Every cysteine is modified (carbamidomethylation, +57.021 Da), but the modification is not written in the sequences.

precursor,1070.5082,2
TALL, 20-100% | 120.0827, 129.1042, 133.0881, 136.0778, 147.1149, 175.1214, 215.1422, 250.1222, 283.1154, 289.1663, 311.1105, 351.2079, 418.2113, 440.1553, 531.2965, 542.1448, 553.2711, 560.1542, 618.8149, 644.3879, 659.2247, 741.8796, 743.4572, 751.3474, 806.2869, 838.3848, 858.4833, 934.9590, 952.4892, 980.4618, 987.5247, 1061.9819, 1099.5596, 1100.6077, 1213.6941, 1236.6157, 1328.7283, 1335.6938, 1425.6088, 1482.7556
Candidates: {"M(ox)YEEDQDLLEDVIIENR": "99%"}
Molecular formula: C90H142N22O36S
Theoretical neutral mass: 2138.9678 Da
Precursor mass error: +15.9 ppm
Matched intensity: 47%
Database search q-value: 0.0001
Observed mass: 2139.002 Da
Order not fixed by the main ion series: M1-Y2, E4-Q6
Assigned peaks: y1 +R 175.1214 | y2 +N 289.1663 | y3 +E 418.2113 | y4 +I 531.2965 | y5 +I 644.3879 | y6 +V 743.4572 | y7 +D 858.4833 | y8 +E 987.5247 | y9 +L 1100.6077 | y10 +L 1213.6941 | y11 +D 1328.7283 | b2 +M(ox)Y 311.1105 | b3 +E 440.1553 | a2 283.1154 | immonium Y 136.0778

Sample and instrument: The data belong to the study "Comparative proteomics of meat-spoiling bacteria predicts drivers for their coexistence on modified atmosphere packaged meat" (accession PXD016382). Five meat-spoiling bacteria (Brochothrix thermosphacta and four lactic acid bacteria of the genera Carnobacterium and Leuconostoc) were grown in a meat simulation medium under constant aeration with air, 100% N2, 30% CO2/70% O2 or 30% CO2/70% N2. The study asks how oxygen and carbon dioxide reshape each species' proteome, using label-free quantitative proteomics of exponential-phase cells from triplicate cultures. Sample conditions: material: bacterial cells; medium: meat simulation medium; time: exponential growth phase. The digest was prepared with trypsin. These are HCD spectra acquired on Q Exactive HF-X.